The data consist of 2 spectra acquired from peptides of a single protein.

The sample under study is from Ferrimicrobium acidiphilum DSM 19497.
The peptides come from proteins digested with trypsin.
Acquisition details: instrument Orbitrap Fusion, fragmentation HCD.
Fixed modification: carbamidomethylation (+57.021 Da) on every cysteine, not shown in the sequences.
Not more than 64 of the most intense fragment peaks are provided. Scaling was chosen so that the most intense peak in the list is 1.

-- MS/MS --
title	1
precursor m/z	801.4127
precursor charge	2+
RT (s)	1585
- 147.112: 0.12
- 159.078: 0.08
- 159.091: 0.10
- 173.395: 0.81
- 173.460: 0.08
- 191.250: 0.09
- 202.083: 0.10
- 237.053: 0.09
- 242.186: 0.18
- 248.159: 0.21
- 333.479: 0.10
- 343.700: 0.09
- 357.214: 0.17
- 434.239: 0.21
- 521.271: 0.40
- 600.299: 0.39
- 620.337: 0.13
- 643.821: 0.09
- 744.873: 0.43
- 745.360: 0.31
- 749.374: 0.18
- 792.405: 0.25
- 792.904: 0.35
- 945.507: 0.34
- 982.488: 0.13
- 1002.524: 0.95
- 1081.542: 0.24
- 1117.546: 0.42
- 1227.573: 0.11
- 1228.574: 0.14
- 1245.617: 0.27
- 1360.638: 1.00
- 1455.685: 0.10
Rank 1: LKDQDGPVEVSWTK, probability 99%
Identified fragments:
y1 147.112
W immonium 159.091
b2 242.186
y2 248.159
b3 357.214
y3 434.239
y4 521.271
b5 600.299
y5 620.337
y13^2 744.873
y6 749.374
precursor-H2O^2 792.405
precursor-NH3^2 792.904
y8 945.507
b9 982.488
y9 1002.524
b10 1081.542
y10 1117.546
y11-NH3 1228.574
y11 1245.617
y12 1360.638
b13 1455.685

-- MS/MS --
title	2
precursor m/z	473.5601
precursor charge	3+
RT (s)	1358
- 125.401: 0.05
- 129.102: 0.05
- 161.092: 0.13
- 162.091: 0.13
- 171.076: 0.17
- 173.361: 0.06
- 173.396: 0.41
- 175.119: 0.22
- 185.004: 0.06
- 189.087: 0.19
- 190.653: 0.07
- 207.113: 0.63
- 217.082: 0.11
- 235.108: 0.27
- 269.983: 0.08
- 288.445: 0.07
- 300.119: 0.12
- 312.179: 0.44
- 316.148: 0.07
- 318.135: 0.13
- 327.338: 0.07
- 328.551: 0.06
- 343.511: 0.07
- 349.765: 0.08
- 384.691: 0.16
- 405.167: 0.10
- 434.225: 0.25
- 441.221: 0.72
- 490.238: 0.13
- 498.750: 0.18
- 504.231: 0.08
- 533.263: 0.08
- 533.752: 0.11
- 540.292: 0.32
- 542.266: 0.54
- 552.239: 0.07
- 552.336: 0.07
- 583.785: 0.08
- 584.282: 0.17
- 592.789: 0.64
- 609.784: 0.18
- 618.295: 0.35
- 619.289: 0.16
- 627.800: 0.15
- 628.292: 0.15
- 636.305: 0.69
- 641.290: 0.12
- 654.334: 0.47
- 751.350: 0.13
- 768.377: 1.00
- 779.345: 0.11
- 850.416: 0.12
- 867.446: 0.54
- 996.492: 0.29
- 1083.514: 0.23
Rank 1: FSTSEVNNVEHR, probability 99%
Identified fragments:
int ST-CO 161.092
int ST-H2O 171.076
y1 175.119
int ST 189.087
a2 207.113
int SE 217.082
b2 235.108
y2 312.179
y6^2 384.691
y7^2 434.225
y3 441.221
y8-NH3^2 490.238
y8^2 498.750
y9-H2O^2 533.263
y9-NH3^2 533.752
y4 540.292
y9^2 542.266
b5 552.239
y10-H2O^2 583.785
y10-NH3^2 584.282
y10^2 592.789
y11-NH3^2 627.800
y11^2 636.305
y5 654.334
y6-NH3 751.350
y6 768.377
y7-NH3 850.416
y7 867.446
y8 996.492
y9 1083.514

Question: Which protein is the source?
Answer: NADH-quinone oxidoreductase (nqo3, A0A0D8FYQ4).

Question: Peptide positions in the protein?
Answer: FSTSEVNNVEHR (269-280), LKDQDGPVEVSWTK (286-299).

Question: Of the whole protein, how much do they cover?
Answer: The coverage comes to 26 of 838 residues, or 3%.